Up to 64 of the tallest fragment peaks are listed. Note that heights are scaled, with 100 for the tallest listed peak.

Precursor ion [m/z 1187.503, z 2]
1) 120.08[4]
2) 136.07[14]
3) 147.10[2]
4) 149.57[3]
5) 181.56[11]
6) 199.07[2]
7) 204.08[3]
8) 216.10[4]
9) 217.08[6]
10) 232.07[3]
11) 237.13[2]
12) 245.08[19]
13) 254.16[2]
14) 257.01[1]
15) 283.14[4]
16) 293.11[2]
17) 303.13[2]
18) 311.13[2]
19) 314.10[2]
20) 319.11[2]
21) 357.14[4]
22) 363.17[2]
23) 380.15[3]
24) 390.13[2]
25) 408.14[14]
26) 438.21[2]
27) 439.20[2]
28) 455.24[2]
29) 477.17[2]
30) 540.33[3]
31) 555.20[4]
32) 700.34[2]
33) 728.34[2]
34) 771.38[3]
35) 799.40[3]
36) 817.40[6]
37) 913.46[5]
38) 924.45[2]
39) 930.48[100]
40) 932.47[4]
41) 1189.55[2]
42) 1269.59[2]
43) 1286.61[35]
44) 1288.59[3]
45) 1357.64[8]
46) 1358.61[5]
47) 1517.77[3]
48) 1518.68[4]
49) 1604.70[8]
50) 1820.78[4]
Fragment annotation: {"y8": 930.48, "y12": 1286.61, "b2": 245.08, "imm Y": 136.07, "b3": 408.14, "y13": 1357.64, "y15": 1604.70, "a2": 217.08, "y8-NH3": 913.46, "imm F": 120.08, "b4": 555.20, "internal-PGSD": 357.14, "internal-SQ": 216.10, "internal-C(+57.02)A-CO": 204.08, "internal-C(+57.02)A": 232.07, "internal-PRSN": 455.24, "y3": 363.17, "internal-EY": 293.11, "y12-NH3": 1269.59, "internal-SC(+57.02)A": 319.11, "internal-PR": 254.16, "y11": 1189.55, "internal-SQS": 303.13, "b3-H2O": 390.13}
Likeliest peptide: DEYFSQSC(+57.02)APGSDPRSNLC(+57.02)AL - 90%
Calculated monoisotopic mass: 2373.0002 Da; Backbone bonds with an ion: 9 of 20; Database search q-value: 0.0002; Organism: Homo sapiens; Stretches of unproven order: D1-E2, S5-Q6, S7-C8, G11-D13, P14-L18, C19-L21

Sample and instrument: Species sampled: Homo sapiens. Sample conditions: material: tear fluid; extract: endogenous peptides (10 kDa filtrate). Prep note: protease digestion skipped. The measurements used Orbitrap Eclipse as the mass spectrometer and HCD for fragmentation.